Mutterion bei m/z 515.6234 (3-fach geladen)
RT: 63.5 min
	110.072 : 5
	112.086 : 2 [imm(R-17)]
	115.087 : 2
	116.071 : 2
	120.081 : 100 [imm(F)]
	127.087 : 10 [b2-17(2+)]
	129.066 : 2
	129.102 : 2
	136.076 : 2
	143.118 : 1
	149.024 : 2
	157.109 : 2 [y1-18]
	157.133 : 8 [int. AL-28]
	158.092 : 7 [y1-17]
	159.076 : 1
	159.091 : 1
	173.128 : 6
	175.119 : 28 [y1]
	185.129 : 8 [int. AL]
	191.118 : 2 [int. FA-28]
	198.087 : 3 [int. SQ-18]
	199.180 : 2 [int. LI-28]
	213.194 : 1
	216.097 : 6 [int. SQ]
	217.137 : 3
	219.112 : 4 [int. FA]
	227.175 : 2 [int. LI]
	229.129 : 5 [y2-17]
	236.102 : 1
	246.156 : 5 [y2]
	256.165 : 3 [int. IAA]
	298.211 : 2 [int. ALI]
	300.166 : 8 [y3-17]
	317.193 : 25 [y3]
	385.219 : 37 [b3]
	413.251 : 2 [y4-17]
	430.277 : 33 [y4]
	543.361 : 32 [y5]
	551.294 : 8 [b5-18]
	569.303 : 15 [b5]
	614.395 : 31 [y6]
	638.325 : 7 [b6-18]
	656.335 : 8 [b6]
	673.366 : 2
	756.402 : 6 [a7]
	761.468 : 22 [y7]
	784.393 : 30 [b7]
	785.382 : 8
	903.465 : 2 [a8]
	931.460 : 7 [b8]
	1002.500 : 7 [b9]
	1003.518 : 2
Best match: RLDPSSQFALIAAR, very strong, 99%
Modified residues: none
Calculated mass: 1543.8471 Da
Error: +0.8 ppm
Measured neutral mass: 1543.848 Da
Residues the ladder does not order: R1-D3, P4-S5

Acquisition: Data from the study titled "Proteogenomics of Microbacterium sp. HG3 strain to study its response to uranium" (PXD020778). Origin (species): Microbacterium sp. The sample: strain: HG3. Proteins were proteolysed with trypsin. The data come from Q Exactive HF.